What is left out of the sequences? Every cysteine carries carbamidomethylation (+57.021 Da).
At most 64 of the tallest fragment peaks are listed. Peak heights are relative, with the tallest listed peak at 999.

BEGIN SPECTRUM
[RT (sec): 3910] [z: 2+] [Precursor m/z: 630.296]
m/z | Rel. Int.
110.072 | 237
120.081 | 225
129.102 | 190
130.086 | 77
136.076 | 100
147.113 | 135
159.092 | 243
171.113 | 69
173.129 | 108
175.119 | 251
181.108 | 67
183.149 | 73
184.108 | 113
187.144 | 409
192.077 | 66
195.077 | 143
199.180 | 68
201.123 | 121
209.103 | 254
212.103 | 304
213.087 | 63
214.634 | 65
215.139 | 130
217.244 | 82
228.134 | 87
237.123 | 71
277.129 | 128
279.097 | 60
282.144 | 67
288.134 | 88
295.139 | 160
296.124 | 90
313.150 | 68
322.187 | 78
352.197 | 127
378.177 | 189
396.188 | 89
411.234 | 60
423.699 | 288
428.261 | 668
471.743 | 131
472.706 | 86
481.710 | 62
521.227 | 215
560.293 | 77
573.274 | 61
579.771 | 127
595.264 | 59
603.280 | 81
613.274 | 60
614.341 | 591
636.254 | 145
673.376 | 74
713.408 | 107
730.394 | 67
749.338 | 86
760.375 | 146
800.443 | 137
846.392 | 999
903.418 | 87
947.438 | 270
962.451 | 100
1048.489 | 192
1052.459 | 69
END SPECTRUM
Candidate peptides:
1. NPTTPLDCWR - 99%
PTMs: only the fixed ones; Theoretical neutral mass: 1258.5765 Da; Share of listed intensity explained: 37%; Source protein: DUF1690 domain-containing protein (A0A0F7SPE5); Protein positions: 144-153; Taxon: Phaffia rhodozyma; Residues the ladder does not order: C8-W9
Peak assignments: 159.09 is W immonium, 175.12 is y1, 184.11 is a2, 195.08 is b2-NH3, 212.10 is b2, 295.14 is b3-H2O, 296.12 is b3-NH3, 313.15 is b3, 396.19 is b4-H2O, 423.70 is y6++, 521.23 is y3, 573.27 is y9++, 636.25 is y4, 749.34 is y5, 846.39 is y6, 947.44 is y7, 1048.49 is y8
Likely interfering peptide: TLHAHLGPDM(ox)SVWPVGR, charge 3, m/z 630.32; its peaks: 215.14 is b2, 352.20 is b3, 428.26 is y4, 560.29 is b5, 614.34 is y5, 673.38 is b6, 713.41 is y6, 730.39 is b7, 800.44 is y7

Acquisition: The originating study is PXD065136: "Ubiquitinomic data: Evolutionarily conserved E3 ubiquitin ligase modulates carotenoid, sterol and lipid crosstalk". The origin of the sample is Phaffia rhodozyma. Experimental condition: strain: CBS 6938; material: cells; time: 12 h culture; extract: K-ε-GG ubiquitin remnant peptide enrichment. Digestion was done with trypsin. MS instrument: Q Exactive HF-X | fragmentation: HCD.